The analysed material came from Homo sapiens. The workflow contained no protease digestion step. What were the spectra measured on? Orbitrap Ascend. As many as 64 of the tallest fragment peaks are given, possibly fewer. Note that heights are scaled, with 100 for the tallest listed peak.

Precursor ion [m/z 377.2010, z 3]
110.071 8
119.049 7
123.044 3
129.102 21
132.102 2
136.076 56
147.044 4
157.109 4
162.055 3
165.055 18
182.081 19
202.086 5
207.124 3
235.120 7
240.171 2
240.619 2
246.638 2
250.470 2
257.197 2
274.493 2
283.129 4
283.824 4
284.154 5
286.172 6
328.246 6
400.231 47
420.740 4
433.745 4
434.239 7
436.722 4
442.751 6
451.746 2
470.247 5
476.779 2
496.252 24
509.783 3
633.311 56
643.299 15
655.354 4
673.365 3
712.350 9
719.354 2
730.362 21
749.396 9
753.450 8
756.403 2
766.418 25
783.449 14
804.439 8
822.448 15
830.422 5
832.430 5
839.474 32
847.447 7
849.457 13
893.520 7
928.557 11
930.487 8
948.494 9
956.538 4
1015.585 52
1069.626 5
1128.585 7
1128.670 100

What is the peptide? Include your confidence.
{"RKDPHGRTY": 0.99}

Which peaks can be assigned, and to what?
633.31 is y5 | 136.08 is imm Y | 400.23 is b3 | 496.25 is y4 | 730.36 is y6 | 182.08 is y1 | 712.35 is y6-H2O | 110.07 is imm H | 283.13 is y2

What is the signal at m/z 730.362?
What appears at m/z 730.362 is y6, namely the last 6 residues (PHGRTY), charge 1+.

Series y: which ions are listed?
y1, y2, y4, y5 and y6.

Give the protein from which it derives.
NEDD4-like E3 ubiquitin-protein ligase WWP1 (WWP1, Q9H0M0), residues 358 to 366.